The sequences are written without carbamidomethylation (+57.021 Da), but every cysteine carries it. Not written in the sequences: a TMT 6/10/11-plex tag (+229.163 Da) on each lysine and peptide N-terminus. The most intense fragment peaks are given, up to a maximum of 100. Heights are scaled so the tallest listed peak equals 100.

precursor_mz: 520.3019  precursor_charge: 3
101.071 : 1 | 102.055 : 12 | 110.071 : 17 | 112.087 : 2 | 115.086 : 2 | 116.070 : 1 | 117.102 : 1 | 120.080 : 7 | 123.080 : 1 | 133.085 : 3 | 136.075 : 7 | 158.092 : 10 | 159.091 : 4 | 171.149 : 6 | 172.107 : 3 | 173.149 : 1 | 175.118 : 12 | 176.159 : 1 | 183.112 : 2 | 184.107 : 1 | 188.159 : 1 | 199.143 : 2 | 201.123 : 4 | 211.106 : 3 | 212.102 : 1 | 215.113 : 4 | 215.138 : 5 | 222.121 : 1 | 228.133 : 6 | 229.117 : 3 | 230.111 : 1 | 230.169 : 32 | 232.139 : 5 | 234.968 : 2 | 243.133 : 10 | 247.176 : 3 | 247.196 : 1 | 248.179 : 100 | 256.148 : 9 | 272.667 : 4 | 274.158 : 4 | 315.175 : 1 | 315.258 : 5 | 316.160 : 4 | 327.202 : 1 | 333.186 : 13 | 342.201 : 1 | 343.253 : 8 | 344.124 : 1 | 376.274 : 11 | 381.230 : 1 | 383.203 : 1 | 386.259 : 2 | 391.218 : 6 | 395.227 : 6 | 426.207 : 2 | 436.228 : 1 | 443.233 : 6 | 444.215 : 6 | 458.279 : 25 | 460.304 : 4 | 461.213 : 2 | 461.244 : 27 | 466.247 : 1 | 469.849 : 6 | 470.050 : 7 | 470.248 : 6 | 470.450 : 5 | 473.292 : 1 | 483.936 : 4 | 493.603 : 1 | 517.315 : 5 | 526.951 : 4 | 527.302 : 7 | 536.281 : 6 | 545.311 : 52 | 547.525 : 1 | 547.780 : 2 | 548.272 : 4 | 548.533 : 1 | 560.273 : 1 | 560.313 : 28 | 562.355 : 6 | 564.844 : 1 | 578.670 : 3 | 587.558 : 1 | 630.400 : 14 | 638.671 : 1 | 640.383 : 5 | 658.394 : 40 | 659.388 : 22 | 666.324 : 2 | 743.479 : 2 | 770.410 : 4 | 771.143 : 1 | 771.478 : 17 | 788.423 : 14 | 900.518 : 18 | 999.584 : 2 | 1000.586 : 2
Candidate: IDSILEVVQTGR
Confidence: firm
PTMs: only the fixed ones
Formula: C65[13C]4H120N17[15N]O22
Calculated monoisotopic mass: 1557.8929 Da
Precursor error: -5.8 ppm
Matched intensity: 59%
Bond coverage: 11 of 11
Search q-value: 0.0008
Source protein: Protein PALS2 (Pals2, Q9JLB0)
Species: Mus musculus
Marked peaks:
- 101.071: imm. Q
- 102.055: imm. E
- 112.087: imm. R-NH3
- 158.092: y1-NH3
- 171.149: int VV-CO
- 175.118: y1
- 183.112: int SI-H2O
- 199.143: int VV
- 201.123: int SI
- 211.106: int EV-H2O
- 212.102: int QT-H2O
- 215.113: y2-NH3
- 215.138: int LE-CO
- 222.121: y4-H2O++
- 228.133: int VQ
- 229.117: int EV
- 230.111: int QT
- 230.169: whole tag
- 232.139: y2
- 243.133: int LE
- 315.175: y3-H2O
- 315.258: a1
- 316.160: y3-NH3
- 327.202: int VVQ
- 333.186: y3
- 342.201: int LEV
- 343.253: b1
- 443.233: y4-H2O
- 444.215: y4-NH3
- 458.279: b2
- 461.244: y4
- 517.315: a3
- 527.302: b3-H2O
- 545.311: b3
- 560.313: y5
- 630.400: a4
- 640.383: b4-H2O
- 658.394: b4
- 743.479: a5
- 770.410: y7-H2O
- 771.478: b5
- 788.423: y7
- 900.518: b6
- 999.584: b7
- 1000.586: b7 M+1

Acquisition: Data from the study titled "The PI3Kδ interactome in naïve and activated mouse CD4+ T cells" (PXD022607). The sample was obtained from Mus musculus. The sample: material: CD4+ T cell blasts; extract: streptavidin affinity purification; mixed: p110δ-AviTag vs control pull-down, unstimulated vs TCR-stimulated. Protease for the digest: trypsin. Instrument and fragmentation method: Q Exactive Plus, HCD.